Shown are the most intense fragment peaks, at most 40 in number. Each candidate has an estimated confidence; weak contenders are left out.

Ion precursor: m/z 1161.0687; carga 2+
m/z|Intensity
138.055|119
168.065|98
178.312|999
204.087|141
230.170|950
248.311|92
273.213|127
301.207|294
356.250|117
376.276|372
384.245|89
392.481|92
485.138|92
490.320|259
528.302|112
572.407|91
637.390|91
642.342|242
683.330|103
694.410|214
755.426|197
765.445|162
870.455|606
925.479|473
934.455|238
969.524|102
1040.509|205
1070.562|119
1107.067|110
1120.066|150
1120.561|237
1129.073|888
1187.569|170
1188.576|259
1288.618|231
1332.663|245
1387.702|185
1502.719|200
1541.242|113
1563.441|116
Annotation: {"376.276": "y1 +K[+229.1629]", "490.320": "y2 +N", "637.390": "y3 +F", "694.410": "y4 +G", "765.445": "y5 +A", "925.479": "y6 +C[+57.0215]", "1040.509": "y7 +D", "1187.569": "y8 +F", "1288.618": "y9 +T", "1387.702": "y10 +V", "1502.719": "y11 +D", "301.207": "b1 +[+229.1629]-A", "934.455": "b7", "384.245": "b2-CH4SO", "528.302": "b4-CH4SO", "642.342": "b5-CH4SO", "755.426": "b6-CH4SO", "870.455": "b7-CH4SO", "969.524": "b8-CH4SO", "1332.663": "b11-CH4SO", "273.213": "a1", "1129.073": "parent-CH4SO++", "230.170": "intact tag"}
Hits:
1. [+229.1629]-AM[+15.9949]GSNIDVTFDC[+57.0215]AGFNK[+229.1629] (very high)
Modified residues: a TMT 6/10/11-plex tag on the N-terminus, oxidation on M2, carbamidomethylation on C12 and a TMT 6/10/11-plex tag on K17 | Molecular formula: C94[13C]8H159N23[15N]2O32S2 | Bonds covered: 12 of 16 | Stretches of unproven order: M2-I6

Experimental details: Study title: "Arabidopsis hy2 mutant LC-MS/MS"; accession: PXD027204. The sample was sourced from Arabidopsis thaliana. The study asks how the phytochromobilin synthase gene HY2 takes part in the salt stress response of Arabidopsis. Seedlings of wild type (Col-4) and the hy2 mutant were treated with 200 mM NaCl or water (mock) for 5 h. Proteins were compared by TMT6-labelled quantitative proteomics with peptide pre-fractionation. Conditions of this sample: strain: Col-4; material: seedlings; genotype: wild type; medium: half-strength Murashige and Skoog, 1% sucrose, agar; fraction: 5. The digesting enzyme was trypsin. Precursors were fragmented using HCD; instrument: Orbitrap Fusion Lumos.